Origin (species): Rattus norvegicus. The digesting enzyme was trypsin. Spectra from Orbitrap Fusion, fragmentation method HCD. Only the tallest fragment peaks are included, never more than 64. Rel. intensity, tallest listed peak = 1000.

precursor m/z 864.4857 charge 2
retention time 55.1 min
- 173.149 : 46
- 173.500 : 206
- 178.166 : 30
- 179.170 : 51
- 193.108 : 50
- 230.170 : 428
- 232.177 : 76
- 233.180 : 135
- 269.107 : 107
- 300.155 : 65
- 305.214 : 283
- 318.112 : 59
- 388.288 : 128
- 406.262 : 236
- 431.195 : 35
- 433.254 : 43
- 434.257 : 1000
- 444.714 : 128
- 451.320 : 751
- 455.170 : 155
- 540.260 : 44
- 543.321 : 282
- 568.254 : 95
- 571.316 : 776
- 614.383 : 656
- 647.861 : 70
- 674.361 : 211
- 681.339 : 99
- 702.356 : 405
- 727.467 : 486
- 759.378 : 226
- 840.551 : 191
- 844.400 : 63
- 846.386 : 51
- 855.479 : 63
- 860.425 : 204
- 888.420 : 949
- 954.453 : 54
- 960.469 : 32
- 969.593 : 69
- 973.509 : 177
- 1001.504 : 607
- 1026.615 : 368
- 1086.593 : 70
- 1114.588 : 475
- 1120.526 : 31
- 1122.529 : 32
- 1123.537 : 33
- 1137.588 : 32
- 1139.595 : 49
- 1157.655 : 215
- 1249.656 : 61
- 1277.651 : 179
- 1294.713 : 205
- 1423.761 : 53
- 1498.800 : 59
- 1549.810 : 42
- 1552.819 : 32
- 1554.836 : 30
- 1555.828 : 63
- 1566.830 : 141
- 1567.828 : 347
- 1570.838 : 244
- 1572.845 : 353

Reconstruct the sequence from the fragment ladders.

A precursor at m/z 864.4857 with charge 2+ means a neutral mass of 1726.957 Da.

The y series goes from the C-terminus, and its starting value is water plus a proton (19.018):
y1 451.320: +432.302 = K(+304.21)
y2 614.383: +163.063 = Y
y3 727.467: +113.084 = L/I
y4 840.551: +113.084 = L/I
y5 969.593: +129.042 = E
y6 1026.615: +57.022 = G
y7 1157.655: +131.040 = M
y8 1294.713: +137.058 = H
Remainder from the last y ion to MH+: 433.25 = E with the terminal +304.21

Reading the b ions from the N-terminus, with a proton (1.007) as the start:
b1 434.257: +433.250 = E with the terminal +304.21
b2 571.316: +137.059 = H
b3 702.356: +131.040 = M
b4 759.378: +57.022 = G
b5 888.420: +129.042 = E
b6 1001.504: +113.084 = L/I
b7 1114.588: +113.084 = L/I
b8 1277.651: +163.063 = Y
Subtract the last b ion from the whole peptide (MH+, less water): 432.30 = K(+304.21)

Record: peptide [+304.2071]-EHMGEILYK[+304.2071], matched; mass 1726.957 Da, calculated. Telling L from I takes more than these masses.

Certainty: near certain, 99%
Labelled peaks:
269.107,int. HM
300.155,int. GEI
305.214,cleaved tag
318.112,int. MGE
406.262,a1
431.195,int. MGEI
434.257,b1
444.714,b5²⁺
451.320,y1
455.170,int. HMGE
543.321,a2
571.316,b2
614.383,y2
647.861,y8²⁺
674.361,a3
702.356,b3
727.467,y3
759.378,b4
840.551,y4
855.479,parent-H2O²⁺
860.425,a5
888.420,b5
969.593,y5
973.509,a6
1001.504,b6
1026.615,y6
1086.593,a7
1114.588,b7
1157.655,y7
1249.656,a8
1277.651,b8
1294.713,y8